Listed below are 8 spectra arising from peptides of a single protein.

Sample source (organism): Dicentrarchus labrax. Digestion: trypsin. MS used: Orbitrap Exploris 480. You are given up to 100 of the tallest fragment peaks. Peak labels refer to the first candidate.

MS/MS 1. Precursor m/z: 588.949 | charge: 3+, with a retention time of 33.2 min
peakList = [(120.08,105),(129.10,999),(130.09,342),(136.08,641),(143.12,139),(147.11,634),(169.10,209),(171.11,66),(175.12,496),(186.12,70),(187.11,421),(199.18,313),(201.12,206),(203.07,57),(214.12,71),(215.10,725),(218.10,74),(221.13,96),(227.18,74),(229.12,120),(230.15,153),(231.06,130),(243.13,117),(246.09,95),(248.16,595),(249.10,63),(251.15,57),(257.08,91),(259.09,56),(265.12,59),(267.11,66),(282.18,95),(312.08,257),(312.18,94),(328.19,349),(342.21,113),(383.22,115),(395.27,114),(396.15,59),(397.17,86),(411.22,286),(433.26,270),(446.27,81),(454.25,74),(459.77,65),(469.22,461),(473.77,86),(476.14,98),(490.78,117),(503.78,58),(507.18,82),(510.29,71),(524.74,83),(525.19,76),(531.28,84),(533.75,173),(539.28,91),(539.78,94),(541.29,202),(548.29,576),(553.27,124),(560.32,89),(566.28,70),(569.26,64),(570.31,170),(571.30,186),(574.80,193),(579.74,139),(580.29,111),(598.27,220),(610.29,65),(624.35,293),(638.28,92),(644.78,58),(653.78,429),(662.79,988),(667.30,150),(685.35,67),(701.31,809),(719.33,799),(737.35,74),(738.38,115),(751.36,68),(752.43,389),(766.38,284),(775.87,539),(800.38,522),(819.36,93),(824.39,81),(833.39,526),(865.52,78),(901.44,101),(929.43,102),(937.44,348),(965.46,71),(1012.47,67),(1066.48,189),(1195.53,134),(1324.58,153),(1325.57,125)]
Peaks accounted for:
175.12	y1
312.18	y2
383.22	y3
454.25	y4
541.29	y5
701.31	y6
800.38	y7
937.44	y8
469.22	y8²⁺
1066.48	y9
533.75	y9²⁺
1195.53	y10
598.27	y10²⁺
1324.58	y11
662.79	y11²⁺
719.33	y12²⁺
775.87	y13²⁺
833.39	y14²⁺
215.10	b2
328.19	b3
570.31	b5
965.46	b8
524.74	y9-H2O²⁺
653.78	y11-H2O²⁺
824.39	y14-H2O²⁺
187.11	a2
199.18	internal-LI-CO
201.12	internal-DL-CO
227.18	internal-LI
229.12	internal-DL
243.13	internal-IE
249.10	internal-EH-H2O
259.09	internal-EE
267.11	internal-EH
396.15	internal-EEH
525.19	internal-EEEH
Potential peptides:
#1 VDLIEEEHVC[+57.0215]SAAHR (confidence 0.99)

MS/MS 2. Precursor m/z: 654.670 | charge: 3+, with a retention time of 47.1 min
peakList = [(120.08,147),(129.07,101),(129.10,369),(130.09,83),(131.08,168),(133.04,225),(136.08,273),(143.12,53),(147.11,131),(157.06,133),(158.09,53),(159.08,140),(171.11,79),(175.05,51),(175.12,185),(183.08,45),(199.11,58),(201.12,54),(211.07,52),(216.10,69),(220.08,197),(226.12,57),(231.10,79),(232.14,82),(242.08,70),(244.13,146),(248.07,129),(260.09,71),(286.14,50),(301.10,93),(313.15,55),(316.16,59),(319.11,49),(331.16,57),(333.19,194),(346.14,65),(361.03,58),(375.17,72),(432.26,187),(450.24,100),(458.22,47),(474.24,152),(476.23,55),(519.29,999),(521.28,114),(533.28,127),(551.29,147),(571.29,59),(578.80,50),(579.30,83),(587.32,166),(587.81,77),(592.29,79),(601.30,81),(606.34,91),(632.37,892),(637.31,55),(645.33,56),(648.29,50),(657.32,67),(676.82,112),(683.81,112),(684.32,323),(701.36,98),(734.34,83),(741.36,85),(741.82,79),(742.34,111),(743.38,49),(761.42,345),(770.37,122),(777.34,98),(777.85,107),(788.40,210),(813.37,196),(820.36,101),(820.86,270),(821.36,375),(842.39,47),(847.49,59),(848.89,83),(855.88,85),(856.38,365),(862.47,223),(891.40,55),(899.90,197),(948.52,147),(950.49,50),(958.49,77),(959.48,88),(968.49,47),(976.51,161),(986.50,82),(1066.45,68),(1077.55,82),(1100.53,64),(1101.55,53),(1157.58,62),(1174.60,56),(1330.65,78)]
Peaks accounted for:
175.12	y1
232.14	y2
333.19	y3
432.26	y4
519.29	y5
632.37	y6
761.42	y7
862.47	y8
976.51	y9
1077.55	y10
1174.60	y11
587.81	y11²⁺
244.13	b2
375.17	b3
474.24	b4
587.32	b5
701.36	b6
788.40	b7
986.50	b9
1100.53	b10
601.30	b11²⁺
1330.65	b12
158.09	y1-NH3
316.16	y3-NH3
958.49	y9-H2O
959.48	y9-NH3
1157.58	y11-NH3
578.80	y11-H2O²⁺
579.30	y11-NH3²⁺
226.12	b2-H2O
968.49	b9-H2O
592.29	b11-H2O²⁺
131.08	internal-TG-CO
159.08	internal-TG
171.11	internal-PT-CO
199.11	internal-PT
201.12	internal-IS
216.10	internal-TN
231.10	internal-TE
286.14	internal-SPT
313.15	internal-PTN
Potential peptides:
#1 KDMVLNSPTNTEISVTGR (confidence 0.99)

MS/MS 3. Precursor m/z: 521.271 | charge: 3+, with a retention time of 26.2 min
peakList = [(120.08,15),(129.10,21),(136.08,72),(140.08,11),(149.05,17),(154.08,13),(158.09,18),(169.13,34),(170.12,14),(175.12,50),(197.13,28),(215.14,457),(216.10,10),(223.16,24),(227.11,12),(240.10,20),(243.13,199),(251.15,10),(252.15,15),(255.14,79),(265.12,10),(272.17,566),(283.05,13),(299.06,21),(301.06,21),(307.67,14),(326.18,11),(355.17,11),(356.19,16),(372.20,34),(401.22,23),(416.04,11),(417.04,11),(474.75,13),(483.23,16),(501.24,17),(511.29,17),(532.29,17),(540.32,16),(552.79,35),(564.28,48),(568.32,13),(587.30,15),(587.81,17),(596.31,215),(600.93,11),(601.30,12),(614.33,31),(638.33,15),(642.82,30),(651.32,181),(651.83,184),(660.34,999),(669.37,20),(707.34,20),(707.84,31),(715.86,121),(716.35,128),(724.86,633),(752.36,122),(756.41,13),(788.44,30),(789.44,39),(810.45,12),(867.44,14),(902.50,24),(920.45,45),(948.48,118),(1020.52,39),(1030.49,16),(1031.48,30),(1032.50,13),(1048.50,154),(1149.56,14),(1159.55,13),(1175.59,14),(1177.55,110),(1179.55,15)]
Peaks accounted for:
175.12	y1
272.17	y2
401.22	y3
564.28	y4
752.36	y6
948.48	y8
474.75	y8²⁺
552.79	y9²⁺
596.31	y10²⁺
660.34	y11²⁺
724.86	y12²⁺
243.13	b2
614.33	b5
307.67	b5²⁺
356.19	b6²⁺
810.45	b7
158.09	y1-NH3
255.14	y2-NH3
587.30	y10-H2O²⁺
651.83	y11-NH3²⁺
715.86	y12-H2O²⁺
215.14	a2
169.13	internal-PV-CO
197.13	internal-PV
216.10	internal-QS
372.20	internal-QSR
501.24	internal-EQSR
136.08	imm. Y
587.81	y10-H2O²⁺+i
716.35	y12-H2O²⁺+i
Potential peptides:
#1 LEQSRPVTSYEPR (confidence 0.99)

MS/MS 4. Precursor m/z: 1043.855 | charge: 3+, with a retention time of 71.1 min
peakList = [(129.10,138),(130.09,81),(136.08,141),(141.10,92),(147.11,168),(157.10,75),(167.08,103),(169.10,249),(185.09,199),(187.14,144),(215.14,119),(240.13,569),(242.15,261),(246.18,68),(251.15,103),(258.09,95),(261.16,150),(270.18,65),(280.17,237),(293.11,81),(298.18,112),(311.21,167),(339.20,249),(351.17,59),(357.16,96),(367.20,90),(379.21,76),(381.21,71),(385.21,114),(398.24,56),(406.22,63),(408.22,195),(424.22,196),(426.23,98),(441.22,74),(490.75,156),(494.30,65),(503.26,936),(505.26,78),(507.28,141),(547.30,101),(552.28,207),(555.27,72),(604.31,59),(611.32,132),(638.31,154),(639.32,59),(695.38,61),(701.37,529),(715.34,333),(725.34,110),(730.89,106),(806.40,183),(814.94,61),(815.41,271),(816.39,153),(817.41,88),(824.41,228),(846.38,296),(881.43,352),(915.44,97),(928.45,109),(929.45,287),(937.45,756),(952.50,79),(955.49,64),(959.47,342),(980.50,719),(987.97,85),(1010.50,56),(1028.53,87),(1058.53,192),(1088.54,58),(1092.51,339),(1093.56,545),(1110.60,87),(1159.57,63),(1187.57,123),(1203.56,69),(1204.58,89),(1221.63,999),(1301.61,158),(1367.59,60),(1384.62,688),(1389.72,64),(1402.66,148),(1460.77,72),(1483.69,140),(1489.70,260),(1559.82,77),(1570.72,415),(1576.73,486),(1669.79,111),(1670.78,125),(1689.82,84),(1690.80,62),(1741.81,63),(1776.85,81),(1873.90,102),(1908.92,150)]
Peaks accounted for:
147.11	y1
246.18	y2
406.22	y3
503.26	y4
604.31	y5
701.37	y6
815.41	y7
929.45	y8
1092.51	y9
1384.62	y11
1483.69	y12
1570.72	y13
1669.79	y14
1908.92	y17
251.15	b2
379.21	b3
638.31	b5
725.34	b6
824.41	b7
881.43	b8
441.22	b8²⁺
980.50	b9
490.75	b9²⁺
547.30	b10²⁺
1221.63	b11
611.32	b11²⁺
1389.72	b13
695.38	b13²⁺
1460.77	b14
730.89	b14²⁺
1559.82	b15
129.10	y1-H2O
130.09	y1-NH3
1203.56	y10-H2O
1367.59	y11-NH3
806.40	b7-H2O
814.94	b16-H2O²⁺
952.50	a9
141.10	internal-PA-CO
157.10	internal-VG
169.10	internal-PA
240.13	internal-PAA
242.15	internal-LQ
258.09	internal-PC[+57.0215]
270.18	internal-GVL
293.11	internal-YE
339.20	internal-LQP
357.16	internal-PC[+57.0215]V
398.24	internal-GVLQ
426.23	internal-PAAVS
136.08	imm. Y
1670.78	y14+i
Potential peptides:
#1 IHQQMSVGVLQPAAVSVYEYNNPTPC[+57.0215]VK (confidence 0.99)
Further peaks fit a co-eluting peptide: ITPSLSSTNEVLMYQYNK (2+, m/z 1044.52): b2 215.14, y2 261.16, y3 424.22, y4 552.28, y5 715.34, y6 846.38, y7 959.47, y8 1058.53, y9 1187.57, y10 1301.61, y11 1402.66, y12 1489.70, y13 1576.73, y14 1689.82, y15 1776.85, y16 1873.90

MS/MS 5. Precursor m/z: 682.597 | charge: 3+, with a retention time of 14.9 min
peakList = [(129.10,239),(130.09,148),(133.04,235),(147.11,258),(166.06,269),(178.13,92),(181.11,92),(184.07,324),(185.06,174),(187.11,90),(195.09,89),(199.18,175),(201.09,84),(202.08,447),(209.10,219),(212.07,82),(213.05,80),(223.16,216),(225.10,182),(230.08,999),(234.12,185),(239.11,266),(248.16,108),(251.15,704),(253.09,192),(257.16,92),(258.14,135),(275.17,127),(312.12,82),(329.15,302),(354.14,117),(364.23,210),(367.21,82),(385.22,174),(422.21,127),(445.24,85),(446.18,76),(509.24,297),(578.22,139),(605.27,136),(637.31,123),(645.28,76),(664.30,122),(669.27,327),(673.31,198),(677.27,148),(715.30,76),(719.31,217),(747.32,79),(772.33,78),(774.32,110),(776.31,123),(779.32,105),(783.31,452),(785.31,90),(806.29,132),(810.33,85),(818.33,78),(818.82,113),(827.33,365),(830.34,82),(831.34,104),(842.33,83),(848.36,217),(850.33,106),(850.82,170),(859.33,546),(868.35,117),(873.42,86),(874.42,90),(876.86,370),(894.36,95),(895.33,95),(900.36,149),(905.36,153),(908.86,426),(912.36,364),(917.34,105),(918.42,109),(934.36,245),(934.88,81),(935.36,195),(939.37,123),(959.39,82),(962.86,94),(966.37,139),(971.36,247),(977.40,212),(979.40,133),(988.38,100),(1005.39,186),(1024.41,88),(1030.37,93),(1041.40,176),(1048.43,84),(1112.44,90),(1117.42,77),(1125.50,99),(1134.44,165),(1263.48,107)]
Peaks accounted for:
147.11	y1
275.17	y2
422.21	y3
509.24	y4
669.27	y5
783.31	y6
912.36	y7
1041.40	y8
1112.44	y9
779.32	y12²⁺
859.33	y13²⁺
908.86	y14²⁺
966.37	y15²⁺
230.08	b2
329.15	b3
645.28	b5
774.32	b6
1005.39	b8
1134.44	b9
1263.48	b10
129.10	y1-H2O
130.09	y1-NH3
257.16	y2-H2O
258.14	y2-NH3
445.24	y4-CH4SO
605.27	y5-CH4SO
719.31	y6-CH4SO
848.36	y7-CH4SO
895.33	y7-NH3
1048.43	y9-CH4SO
827.33	y13-CH4SO²⁺
850.33	y13-H2O²⁺
850.82	y13-NH3²⁺
876.86	y14-CH4SO²⁺
212.07	b2-H2O
213.05	b2-NH3
312.12	b3-NH3
202.08	a2
977.40	a8
201.09	internal-AE
446.18	internal-C[+57.0215]RE
133.04	imm. C(cam)
Potential peptides:
#1 NDVC[+57.0215]REC[+57.0215]AEENC[+57.0215]SM[+15.9949]QK (confidence 0.99)

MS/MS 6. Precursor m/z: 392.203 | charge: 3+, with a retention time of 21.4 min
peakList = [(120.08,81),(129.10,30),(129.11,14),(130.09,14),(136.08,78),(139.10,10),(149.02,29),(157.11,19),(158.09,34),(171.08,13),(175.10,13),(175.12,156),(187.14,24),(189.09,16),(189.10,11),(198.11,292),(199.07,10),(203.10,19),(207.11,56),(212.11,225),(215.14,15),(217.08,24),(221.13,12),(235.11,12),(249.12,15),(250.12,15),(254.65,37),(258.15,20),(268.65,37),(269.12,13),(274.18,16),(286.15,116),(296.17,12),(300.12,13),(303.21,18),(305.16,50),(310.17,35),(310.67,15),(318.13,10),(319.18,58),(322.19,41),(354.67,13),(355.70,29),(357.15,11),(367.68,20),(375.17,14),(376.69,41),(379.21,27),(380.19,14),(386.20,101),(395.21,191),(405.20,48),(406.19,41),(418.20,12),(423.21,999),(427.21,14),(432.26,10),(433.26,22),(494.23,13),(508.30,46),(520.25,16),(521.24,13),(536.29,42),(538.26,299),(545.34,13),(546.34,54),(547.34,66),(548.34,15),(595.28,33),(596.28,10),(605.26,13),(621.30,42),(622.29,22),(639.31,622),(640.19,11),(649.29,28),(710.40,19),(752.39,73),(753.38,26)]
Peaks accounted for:
175.12	y1
322.19	y2
538.26	y4
639.31	y5
752.39	y6
286.15	b2
423.21	b3
212.11	b3²⁺
536.29	b4
268.65	b4²⁺
319.18	b5²⁺
376.69	b6²⁺
427.21	b7²⁺
157.11	y1-H2O
158.09	y1-NH3
305.16	y2-NH3
520.25	y4-H2O
521.24	y4-NH3
621.30	y5-H2O
622.29	y5-NH3
269.12	b2-NH3
405.20	b3-H2O
203.10	b3-H2O²⁺
310.17	b5-H2O²⁺
310.67	b5-NH3²⁺
367.68	b6-H2O²⁺
418.20	b7-H2O²⁺
129.11	a1
258.15	a2
395.21	a3
508.30	a4
386.20	p-H2O³⁺
187.14	internal-IT-CO
189.09	internal-TD-CO
199.07	internal-TD-H2O
215.14	internal-IT
217.08	internal-TD
221.13	internal-TF-CO
249.12	internal-TF
300.12	internal-TDT-H2O
318.13	internal-TDT
380.19	internal-EHI
120.08	imm. F
Potential peptides:
#1 REHITDTFR (confidence 0.99)

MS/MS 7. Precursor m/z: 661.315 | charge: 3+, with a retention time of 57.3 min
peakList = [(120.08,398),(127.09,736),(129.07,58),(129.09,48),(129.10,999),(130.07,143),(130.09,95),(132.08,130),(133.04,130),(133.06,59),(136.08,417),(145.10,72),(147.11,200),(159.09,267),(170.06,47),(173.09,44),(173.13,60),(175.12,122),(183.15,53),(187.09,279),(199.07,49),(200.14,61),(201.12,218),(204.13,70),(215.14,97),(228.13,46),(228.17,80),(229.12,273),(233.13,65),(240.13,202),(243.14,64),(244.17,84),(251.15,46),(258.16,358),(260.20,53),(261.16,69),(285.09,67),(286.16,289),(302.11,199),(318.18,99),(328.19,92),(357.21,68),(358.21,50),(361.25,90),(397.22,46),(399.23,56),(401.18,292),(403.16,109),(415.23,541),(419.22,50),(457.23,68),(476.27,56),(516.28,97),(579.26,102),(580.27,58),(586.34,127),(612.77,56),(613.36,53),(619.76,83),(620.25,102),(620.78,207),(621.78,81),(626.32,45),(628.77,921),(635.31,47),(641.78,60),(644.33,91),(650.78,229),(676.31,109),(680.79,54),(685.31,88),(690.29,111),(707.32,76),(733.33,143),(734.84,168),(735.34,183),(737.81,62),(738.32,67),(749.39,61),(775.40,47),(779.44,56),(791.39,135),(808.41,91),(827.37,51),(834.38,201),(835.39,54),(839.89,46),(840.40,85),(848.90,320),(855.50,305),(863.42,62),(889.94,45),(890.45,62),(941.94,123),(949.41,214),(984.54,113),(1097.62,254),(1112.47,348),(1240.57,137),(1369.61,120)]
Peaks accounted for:
147.11	y1
204.13	y2
261.16	y3
318.18	y4
415.23	y5
516.28	y6
676.31	y7
733.33	y8
834.38	y9
949.41	y10
1112.47	y11
1240.57	y12
620.78	y12²⁺
1369.61	y13
685.31	y13²⁺
734.84	y14²⁺
791.39	y15²⁺
848.90	y16²⁺
941.94	y17²⁺
286.16	b2
401.18	b3
129.10	y1-H2O
130.09	y1-NH3
839.89	y16-H2O²⁺
258.16	a2
328.19	internal-DIV
357.21	internal-VEK
457.23	internal-DIVE
133.04	imm. C(cam)
136.08	imm. Y
159.09	imm. W
735.34	y14²⁺+i
Potential peptides:
#1 VWDIVEKYDTGC[+57.0215]TPGGGK (confidence 0.99)

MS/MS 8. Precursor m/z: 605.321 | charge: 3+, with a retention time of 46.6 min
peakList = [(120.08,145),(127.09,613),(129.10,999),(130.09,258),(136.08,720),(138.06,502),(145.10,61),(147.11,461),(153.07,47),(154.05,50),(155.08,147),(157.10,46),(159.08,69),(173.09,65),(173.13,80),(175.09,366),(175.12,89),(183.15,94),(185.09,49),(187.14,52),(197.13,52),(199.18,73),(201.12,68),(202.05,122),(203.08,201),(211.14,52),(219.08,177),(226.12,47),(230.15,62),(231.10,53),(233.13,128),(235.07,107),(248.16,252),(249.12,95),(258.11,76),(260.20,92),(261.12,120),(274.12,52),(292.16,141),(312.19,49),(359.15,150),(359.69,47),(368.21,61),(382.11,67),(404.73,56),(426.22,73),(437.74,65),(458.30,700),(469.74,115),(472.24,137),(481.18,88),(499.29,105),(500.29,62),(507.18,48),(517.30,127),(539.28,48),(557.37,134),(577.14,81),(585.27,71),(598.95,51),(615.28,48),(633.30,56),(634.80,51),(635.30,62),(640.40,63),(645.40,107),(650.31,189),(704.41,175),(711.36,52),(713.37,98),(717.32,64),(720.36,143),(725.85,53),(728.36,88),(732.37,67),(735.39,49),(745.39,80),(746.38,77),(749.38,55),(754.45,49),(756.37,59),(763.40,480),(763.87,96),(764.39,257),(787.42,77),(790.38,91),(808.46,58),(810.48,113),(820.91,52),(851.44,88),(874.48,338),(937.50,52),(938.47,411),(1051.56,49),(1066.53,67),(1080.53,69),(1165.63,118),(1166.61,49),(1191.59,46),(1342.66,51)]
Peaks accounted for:
147.11	y1
248.16	y2
458.30	y4
557.37	y5
704.41	y6
851.44	y7
426.22	y7²⁺
938.47	y8
469.74	y8²⁺
1051.56	y9
292.16	b2
650.31	b5
763.40	b6
129.10	y1-H2O
130.09	y1-NH3
230.15	y2-H2O
640.40	y6-CH4SO
874.48	y8-CH4SO
437.74	y8-CH4SO²⁺
745.39	b6-H2O
746.38	b6-NH3
312.19	internal-PIT
359.15	internal-TEQ
382.11	internal-SM[+15.9949]M[+15.9949]
472.24	internal-TEQL
481.18	internal-SM[+15.9949]M[+15.9949]V
136.08	imm. Y
Potential peptides:
#1 YKTEQLISM[+15.9949]M[+15.9949]VPITK (confidence 0.99)

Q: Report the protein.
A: Complement C3 (LOC127354389, A0A8C4HN87).